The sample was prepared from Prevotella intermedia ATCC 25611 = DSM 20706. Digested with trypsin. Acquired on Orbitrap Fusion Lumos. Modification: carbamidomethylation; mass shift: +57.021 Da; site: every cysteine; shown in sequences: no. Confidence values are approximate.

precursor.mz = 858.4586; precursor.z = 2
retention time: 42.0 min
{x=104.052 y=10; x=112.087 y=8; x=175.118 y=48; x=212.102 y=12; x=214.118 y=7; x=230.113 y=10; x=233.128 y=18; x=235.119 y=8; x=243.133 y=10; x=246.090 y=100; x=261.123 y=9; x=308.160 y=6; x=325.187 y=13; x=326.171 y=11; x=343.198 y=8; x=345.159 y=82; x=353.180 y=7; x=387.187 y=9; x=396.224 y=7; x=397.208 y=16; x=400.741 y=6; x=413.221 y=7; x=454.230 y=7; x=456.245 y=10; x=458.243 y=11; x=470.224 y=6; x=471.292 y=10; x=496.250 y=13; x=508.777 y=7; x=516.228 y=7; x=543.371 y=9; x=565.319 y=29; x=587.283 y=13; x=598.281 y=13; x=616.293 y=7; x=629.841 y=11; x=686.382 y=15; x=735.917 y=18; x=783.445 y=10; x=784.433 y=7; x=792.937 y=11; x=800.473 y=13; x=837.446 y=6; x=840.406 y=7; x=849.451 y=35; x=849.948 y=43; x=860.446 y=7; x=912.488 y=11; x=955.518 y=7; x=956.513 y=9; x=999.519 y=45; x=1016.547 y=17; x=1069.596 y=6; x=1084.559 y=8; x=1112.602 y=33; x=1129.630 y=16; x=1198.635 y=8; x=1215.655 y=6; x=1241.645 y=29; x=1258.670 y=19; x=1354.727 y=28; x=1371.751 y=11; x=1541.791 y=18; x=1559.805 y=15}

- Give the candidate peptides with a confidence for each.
  MNVLELSEQEIVRR [99%]

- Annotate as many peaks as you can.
  246.090 b2; 345.159 b3; 175.118 y1; 999.519 y8-NH3; 849.948 precursor-NH3^2+; 849.451 precursor-H2O^2+; 1112.602 y9-NH3; 1241.645 y10-NH3; 565.319 y9^2+; 1354.727 y11-NH3; 1258.670 y10; 1541.791 b13; 735.917 y12^2+; 1016.547 y8; 1129.630 y9; 686.382 y11^2+; 587.283 b5; 800.473 y6; 912.488 y7-NH3; 458.243 b4; 1371.751 y11; 629.841 y10^2+; 792.937 y13^2+; 783.445 y6-NH3; 243.133 int LE; 456.245 int NVLE; 104.052 M immonium; 543.371 y4; 112.087 R-NH3 immonium; 508.777 y8^2+; 214.118 int NV